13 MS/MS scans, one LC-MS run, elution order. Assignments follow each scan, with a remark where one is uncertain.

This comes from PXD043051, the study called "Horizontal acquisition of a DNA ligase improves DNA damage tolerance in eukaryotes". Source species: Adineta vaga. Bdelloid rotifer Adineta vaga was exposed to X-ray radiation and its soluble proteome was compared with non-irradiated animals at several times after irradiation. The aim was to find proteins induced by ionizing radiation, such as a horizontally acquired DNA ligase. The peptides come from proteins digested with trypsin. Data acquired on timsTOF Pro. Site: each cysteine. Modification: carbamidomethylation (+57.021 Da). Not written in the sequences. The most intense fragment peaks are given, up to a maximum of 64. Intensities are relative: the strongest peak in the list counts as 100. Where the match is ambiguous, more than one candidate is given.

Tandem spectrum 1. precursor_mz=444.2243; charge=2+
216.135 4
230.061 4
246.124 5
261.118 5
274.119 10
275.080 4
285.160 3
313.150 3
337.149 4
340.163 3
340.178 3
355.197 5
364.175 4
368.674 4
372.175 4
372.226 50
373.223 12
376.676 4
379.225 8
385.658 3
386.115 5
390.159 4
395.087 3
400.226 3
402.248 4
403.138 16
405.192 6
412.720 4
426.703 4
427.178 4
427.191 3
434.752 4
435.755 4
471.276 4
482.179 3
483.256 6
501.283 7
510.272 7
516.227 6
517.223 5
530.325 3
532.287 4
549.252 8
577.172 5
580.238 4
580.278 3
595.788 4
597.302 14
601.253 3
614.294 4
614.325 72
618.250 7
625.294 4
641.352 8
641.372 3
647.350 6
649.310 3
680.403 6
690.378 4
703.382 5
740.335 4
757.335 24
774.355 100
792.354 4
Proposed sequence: no peptide assigned

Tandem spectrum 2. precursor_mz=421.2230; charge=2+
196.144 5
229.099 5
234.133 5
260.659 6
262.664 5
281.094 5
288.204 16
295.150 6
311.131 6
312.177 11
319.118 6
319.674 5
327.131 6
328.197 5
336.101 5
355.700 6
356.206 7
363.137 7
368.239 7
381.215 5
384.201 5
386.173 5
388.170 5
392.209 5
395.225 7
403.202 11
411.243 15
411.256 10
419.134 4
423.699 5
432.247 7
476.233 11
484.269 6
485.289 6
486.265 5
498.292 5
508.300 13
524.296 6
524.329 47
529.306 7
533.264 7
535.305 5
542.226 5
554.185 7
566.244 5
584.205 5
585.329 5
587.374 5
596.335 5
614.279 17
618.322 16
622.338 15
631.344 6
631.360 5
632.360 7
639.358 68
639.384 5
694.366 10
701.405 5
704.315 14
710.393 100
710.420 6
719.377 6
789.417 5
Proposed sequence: MADLVHR
ID confidence: 45%
Could also be: MADIVHR 45%
Ions assigned under the best match:
312.177 y2
411.243 y3
524.329 y4
639.358 y5
710.393 y6
355.700 y6 2+
295.150 y2-NH3

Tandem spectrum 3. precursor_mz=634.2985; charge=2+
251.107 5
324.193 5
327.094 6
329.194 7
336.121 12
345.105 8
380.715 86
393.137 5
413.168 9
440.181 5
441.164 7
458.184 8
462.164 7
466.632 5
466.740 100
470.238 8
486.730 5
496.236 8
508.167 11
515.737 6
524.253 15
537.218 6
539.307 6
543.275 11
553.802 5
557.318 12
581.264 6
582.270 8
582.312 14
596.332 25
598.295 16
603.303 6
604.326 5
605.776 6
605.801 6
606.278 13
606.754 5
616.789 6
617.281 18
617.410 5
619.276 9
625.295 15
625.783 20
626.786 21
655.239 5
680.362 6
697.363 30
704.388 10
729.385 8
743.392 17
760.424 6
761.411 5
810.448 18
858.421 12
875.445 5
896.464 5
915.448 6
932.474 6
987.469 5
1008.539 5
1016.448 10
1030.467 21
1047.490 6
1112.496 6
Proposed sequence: no confident match

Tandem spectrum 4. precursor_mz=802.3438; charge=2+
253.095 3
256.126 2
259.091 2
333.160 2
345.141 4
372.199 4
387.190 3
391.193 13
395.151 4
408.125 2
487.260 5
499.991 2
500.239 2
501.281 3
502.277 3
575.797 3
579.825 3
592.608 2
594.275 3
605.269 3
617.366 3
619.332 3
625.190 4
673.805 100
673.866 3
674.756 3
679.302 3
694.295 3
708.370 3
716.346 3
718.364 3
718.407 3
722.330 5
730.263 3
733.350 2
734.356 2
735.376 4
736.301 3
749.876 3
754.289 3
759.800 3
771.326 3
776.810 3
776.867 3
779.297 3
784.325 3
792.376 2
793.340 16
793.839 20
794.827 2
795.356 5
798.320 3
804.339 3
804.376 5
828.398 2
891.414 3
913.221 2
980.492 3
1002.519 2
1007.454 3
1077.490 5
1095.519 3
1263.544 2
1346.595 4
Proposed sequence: CPHDDCTTIISER
ID confidence: 45%
Ions assigned:
391.193 y3
617.366 y5
718.407 y6
605.269 y10 2+
1346.595 y11
673.805 y11 2+
722.330 y12 2+
395.151 b3
487.260 y4-NH3
1077.490 y9-NH3
793.340 p-H2O 2+
793.839 p-NH3 2+
253.095 internal HD

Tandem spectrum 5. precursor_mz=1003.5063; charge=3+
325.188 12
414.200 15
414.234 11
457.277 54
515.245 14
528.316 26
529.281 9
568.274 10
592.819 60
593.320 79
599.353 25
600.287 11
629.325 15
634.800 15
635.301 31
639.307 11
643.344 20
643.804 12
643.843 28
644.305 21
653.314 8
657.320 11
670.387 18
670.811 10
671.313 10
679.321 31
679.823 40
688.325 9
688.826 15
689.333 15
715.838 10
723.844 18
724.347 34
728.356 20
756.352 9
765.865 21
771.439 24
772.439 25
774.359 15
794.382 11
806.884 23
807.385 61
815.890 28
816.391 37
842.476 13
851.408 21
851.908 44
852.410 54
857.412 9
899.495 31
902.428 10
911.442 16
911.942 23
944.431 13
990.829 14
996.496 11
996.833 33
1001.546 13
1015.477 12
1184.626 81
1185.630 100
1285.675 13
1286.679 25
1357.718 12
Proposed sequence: unidentified

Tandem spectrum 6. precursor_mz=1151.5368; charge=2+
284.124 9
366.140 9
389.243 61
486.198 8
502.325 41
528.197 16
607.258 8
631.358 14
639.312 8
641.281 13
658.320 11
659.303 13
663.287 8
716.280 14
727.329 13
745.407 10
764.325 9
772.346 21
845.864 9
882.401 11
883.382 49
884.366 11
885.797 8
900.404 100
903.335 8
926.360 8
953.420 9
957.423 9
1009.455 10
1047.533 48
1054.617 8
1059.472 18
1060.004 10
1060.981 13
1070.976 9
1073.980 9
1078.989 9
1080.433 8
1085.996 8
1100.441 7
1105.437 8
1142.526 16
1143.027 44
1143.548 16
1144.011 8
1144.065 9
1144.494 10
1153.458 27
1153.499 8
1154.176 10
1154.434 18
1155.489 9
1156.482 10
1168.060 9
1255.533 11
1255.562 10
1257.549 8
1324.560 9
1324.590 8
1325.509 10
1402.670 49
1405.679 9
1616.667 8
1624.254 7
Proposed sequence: unassigned

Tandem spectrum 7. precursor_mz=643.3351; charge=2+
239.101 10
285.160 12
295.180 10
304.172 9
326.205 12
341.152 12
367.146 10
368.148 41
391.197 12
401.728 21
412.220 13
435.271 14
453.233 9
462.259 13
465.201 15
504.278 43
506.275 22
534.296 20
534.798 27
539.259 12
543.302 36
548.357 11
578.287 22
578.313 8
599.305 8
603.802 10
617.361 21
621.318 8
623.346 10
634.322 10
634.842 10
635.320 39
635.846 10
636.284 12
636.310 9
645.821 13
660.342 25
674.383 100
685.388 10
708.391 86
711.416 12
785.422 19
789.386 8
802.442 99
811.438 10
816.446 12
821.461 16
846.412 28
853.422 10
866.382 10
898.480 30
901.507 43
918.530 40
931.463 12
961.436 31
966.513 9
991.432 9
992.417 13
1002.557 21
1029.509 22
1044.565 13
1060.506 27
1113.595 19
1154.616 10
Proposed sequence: no peptide assigned

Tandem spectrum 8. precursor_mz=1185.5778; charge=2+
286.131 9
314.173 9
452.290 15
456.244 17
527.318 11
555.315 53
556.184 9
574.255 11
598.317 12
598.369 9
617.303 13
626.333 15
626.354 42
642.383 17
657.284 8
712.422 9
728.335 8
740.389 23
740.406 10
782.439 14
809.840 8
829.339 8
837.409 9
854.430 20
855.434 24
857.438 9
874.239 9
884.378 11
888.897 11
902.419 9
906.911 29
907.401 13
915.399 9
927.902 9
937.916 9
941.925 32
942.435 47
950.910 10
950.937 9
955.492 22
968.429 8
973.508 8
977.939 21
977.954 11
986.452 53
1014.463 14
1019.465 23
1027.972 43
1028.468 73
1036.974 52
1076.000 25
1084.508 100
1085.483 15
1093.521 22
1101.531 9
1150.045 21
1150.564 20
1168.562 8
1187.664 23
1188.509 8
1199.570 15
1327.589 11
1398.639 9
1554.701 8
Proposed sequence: not identified

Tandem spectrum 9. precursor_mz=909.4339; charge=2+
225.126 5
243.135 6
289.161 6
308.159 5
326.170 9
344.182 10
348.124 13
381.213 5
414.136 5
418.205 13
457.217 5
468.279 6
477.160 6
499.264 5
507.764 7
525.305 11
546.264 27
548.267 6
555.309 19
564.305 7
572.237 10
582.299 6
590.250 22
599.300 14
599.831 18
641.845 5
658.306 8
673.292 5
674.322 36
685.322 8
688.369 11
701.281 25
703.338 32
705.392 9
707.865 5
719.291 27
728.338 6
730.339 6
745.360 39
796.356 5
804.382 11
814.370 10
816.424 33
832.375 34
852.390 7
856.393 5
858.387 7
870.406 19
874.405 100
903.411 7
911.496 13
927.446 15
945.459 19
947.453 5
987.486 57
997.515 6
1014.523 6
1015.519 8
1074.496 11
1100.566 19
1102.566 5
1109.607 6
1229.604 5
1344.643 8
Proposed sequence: no confident match

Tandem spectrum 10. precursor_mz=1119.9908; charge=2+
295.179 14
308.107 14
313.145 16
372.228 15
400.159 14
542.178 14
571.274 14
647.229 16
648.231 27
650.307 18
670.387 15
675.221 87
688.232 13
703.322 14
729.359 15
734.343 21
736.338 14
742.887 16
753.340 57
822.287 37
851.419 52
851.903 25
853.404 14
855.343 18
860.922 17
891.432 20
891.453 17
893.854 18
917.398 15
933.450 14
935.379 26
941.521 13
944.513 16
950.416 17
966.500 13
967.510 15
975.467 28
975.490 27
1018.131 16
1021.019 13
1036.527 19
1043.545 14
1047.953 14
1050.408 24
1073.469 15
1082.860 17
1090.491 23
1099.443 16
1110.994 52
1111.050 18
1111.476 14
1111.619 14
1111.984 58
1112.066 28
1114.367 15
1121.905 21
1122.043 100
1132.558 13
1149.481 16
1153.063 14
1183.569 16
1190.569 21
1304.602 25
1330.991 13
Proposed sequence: FCDDHFLDVDQLYKHMR
ID confidence: 30%
Ions assigned:
851.419 y13 2+
308.107 b2
675.221 b5
822.287 b6
935.379 b7
1050.408 b8
1149.481 b9
647.229 a5
1110.994 p-H2O 2+
1111.476 p-NH3 2+

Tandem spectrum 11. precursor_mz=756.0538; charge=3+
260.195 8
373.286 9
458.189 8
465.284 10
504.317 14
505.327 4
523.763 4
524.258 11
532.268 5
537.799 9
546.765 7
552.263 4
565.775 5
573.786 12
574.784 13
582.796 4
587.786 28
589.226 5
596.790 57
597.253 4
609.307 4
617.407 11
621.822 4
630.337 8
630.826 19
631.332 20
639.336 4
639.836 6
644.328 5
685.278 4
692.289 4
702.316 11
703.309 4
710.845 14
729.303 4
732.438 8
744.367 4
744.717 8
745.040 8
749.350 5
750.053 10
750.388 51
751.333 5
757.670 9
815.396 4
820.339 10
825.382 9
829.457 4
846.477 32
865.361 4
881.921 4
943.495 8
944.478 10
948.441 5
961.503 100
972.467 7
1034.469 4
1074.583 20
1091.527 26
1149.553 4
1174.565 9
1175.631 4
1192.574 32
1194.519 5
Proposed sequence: unidentified

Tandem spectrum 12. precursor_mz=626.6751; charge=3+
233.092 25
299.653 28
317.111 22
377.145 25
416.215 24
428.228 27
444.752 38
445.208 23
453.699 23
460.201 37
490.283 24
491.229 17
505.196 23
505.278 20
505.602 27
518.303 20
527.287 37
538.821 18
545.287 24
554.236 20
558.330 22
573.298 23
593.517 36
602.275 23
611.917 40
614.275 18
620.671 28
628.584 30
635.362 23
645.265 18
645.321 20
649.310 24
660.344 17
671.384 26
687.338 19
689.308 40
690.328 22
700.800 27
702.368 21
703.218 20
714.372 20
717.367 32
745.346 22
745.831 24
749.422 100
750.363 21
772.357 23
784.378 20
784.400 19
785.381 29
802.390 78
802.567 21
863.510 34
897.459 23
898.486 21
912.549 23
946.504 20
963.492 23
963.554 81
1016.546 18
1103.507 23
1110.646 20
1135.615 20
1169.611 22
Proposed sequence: not identified

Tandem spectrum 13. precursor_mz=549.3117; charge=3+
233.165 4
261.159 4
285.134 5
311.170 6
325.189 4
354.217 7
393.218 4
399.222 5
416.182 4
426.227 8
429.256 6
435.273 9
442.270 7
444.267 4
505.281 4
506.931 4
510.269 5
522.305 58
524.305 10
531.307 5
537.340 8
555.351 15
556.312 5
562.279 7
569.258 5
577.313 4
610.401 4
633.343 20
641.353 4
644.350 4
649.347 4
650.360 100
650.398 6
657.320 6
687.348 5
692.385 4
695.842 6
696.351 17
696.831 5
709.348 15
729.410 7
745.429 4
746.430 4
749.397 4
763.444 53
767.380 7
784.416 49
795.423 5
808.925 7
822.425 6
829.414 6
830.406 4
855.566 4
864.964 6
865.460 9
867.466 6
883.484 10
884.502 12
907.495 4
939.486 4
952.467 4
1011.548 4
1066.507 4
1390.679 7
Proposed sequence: AKELLNDVIQSFLR
ID confidence: 95%
Share of listed intensity explained: 57%; Order not fixed by the main ion series: A1-L4, N6-D7, F12-R14
Ions assigned:
435.273 y3
522.305 y4
650.360 y5
763.444 y6
442.270 b4
555.351 b5
784.416 b7
883.484 b8
505.281 y4-NH3
633.343 y5-NH3
745.429 y6-H2O
746.430 y6-NH3
311.170 b3-H2O
537.340 b5-H2O
767.380 b7-NH3
233.165 internal FL-CO
261.159 internal FL